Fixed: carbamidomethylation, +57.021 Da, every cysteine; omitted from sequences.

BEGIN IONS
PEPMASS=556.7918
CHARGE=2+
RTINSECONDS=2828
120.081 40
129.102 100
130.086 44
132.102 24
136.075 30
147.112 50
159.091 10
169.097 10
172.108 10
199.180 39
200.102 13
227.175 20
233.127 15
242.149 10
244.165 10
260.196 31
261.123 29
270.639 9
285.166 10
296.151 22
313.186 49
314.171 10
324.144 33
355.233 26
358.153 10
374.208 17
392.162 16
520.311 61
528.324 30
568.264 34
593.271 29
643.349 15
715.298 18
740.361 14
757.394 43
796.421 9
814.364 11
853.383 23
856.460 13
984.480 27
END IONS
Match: KGMFEPYLK
Estimated confidence: very strong, 99%
Not ruled out: -
PTMs: none
Elemental formula: C53H81N11O13S
Theoretical neutral mass: 1111.5736 Da
Mass error: -4.1 ppm
Bonds covered: 5 of 8
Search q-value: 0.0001
From protein: AP-3 complex subunit beta-1 (Ap3b1, Q9Z1T1)
Species: Mus musculus
Order taken from the database: G2-M3, F4-E5, P6-Y7
Identified fragments:
F immonium 120.08
y1-18 129.10
y1-17 130.09
Y immonium 136.08
y1 147.11
b2-17 169.10
y2 260.20
internal-PYL 374.21
y4 520.31
b5 593.27
y6 796.42
b7 853.38
y8 984.48

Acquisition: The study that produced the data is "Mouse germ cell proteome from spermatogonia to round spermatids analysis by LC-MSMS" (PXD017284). The sample material stems from Mus musculus. Sample details: material: male germ cells; fraction: fraction 5. The protease here was trypsin. Instrument: Q Exactive HF; fragmentation: HCD.